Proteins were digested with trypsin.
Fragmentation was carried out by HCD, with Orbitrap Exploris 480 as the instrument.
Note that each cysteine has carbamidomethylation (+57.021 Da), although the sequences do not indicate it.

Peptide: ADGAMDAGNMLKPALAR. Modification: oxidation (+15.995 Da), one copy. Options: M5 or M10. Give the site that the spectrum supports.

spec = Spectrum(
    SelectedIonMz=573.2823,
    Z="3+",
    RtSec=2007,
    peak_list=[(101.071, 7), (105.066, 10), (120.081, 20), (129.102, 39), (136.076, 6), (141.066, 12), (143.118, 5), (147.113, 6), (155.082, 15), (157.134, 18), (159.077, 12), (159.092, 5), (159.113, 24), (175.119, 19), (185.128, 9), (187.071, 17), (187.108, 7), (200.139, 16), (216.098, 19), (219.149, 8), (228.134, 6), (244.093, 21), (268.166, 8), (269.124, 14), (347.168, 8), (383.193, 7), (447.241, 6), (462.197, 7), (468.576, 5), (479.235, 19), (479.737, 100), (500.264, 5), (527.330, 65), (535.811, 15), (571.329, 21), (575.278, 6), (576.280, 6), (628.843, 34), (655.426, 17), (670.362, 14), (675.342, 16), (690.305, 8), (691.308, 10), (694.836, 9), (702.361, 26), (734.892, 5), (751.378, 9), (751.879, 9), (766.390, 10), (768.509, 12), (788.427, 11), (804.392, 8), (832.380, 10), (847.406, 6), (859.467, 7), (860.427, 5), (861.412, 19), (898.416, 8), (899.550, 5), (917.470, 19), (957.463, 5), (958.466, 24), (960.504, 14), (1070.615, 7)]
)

The modification is assigned to M5: ADGAM(ox)DAGNMLKPALAR. Localization to M5 is in line with y10 2+ at 535.811, y11 2+ at 571.329 and y12 2+ at 628.843; localization to M10 is not.

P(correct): 0.99
What each peak is: 527.330 = y5, 628.843 = y12 2+, 702.361 = y13 2+, 244.093 = b3, 571.329 = y11 2+, 216.098 = a3, 175.119 = y1, 655.426 = y6, 187.071 = b2, 535.811 = y10 2+, 670.362 = y13-CH4SO 2+, 768.509 = y7, 159.077 = a2, 766.390 = y15 2+, 1070.615 = y10, 899.550 = y8
Looks chimeric with: SVPGLDIDGDR (2+, m/z 572.29): 187.108 = b2, 347.168 = y3, 462.197 = y4, 575.278 = y5, 690.305 = y6, 957.463 = y9